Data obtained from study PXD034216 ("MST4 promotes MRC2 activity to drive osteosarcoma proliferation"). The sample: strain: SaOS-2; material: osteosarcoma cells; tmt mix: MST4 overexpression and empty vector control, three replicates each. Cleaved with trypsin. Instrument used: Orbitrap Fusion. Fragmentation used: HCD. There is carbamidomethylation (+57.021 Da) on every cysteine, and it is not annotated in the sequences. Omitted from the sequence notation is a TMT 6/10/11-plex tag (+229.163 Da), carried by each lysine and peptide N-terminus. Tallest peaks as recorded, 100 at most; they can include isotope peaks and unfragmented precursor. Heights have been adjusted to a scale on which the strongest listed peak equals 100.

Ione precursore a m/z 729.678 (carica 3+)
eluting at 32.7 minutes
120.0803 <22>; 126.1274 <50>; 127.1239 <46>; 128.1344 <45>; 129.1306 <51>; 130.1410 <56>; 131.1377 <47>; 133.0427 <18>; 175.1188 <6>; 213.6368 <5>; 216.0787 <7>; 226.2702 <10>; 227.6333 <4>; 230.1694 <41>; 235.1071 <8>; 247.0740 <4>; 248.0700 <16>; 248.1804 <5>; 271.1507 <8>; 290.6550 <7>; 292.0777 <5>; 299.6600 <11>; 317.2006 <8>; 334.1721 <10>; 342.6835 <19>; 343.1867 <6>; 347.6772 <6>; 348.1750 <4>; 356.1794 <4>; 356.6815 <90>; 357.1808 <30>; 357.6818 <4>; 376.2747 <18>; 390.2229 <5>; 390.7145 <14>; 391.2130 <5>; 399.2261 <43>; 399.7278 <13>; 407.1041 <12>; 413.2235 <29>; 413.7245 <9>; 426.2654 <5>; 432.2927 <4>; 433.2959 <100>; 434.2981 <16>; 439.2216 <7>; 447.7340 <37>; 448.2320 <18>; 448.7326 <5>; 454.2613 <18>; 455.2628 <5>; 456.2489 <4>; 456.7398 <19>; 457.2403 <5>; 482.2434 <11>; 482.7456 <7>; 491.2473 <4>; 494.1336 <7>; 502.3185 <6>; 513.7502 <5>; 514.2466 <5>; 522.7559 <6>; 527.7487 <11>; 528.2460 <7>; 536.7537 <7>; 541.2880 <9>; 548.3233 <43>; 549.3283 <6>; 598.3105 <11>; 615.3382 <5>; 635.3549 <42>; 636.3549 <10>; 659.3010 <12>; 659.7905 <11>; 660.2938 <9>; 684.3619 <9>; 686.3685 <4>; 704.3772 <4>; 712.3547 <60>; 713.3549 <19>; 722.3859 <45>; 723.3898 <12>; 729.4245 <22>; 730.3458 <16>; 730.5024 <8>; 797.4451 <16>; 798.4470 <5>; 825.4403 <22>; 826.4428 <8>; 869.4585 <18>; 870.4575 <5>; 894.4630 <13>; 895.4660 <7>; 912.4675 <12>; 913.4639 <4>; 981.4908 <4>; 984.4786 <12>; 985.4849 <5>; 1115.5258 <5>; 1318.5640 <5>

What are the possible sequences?
SHSGNISCMDFSSN(+0.98)GK
Match confidence: very high, 99%

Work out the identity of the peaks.
immonium F at 120.0803, reporter at 126.1274, reporter at 127.1239, reporter at 128.1344, reporter at 129.1306, reporter at 130.1410, reporter at 131.1377, immonium C(cam) at 133.0427, b2++ at 227.6333, whole tag at 230.1694, internal FS at 235.1071, internal MD at 247.0740, internal SC at 248.0700, b3++ at 271.1507, b4-H2O++ at 290.6550, internal CM at 292.0777, b4++ at 299.6600, b1 at 317.2006, b5-H2O++ at 347.6772, b5++ at 356.6815, b5++ 13C at 357.1808, b5++ 13C2 at 357.6818, y1 at 376.2747, internal CMD at 407.1041, b6++ at 413.2235, b6++ 13C at 413.7245, a2 at 426.2654, y2 at 433.2959, y2 13C at 434.2981, b7-H2O++ at 447.7340, b7-H2O++ 13C at 448.2320, b7-H2O++ 13C2 at 448.7326, b2 at 454.2613, b2 13C at 455.2628, b7++ at 456.7398, b7++ 13C at 457.2403, internal SCMD at 494.1336, b8-H2O++ at 527.7487, b8-H2O++ 13C at 528.2460, b8++ at 536.7537, b3 at 541.2880, y3 at 548.3233, y3 13C at 549.3283, b4 at 598.3105, y4 at 635.3549, y4 13C at 636.3549, b10++ at 659.7905, b10++ 13C at 660.2938, a5 at 684.3619, y5-H2O at 704.3772, b5 at 712.3547, b5 13C at 713.3549, y5 at 722.3859, y5 13C at 723.3898, a6 at 797.4451, a6 13C at 798.4470, b6 at 825.4403, b6 13C at 826.4428, y6 at 869.4585, y6 13C at 870.4575, b7-H2O at 894.4630, b7-H2O 13C at 895.4660, b7 at 912.4675, b7 13C at 913.4639, y7 at 984.4786, y7 13C at 985.4849, y8 at 1115.5258, b10 at 1318.5640

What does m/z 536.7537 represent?
m/z 536.7537 is b8++: the first 8 residues (SHSGNISC), charge 2+.

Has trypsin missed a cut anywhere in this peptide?
None.

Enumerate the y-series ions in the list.
y1, y2, y3, y4, y5, y6, y7 and y8.

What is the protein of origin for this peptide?
Transducin beta-like protein 2 (TBL2, Q9Y4P3), residues 88 to 103.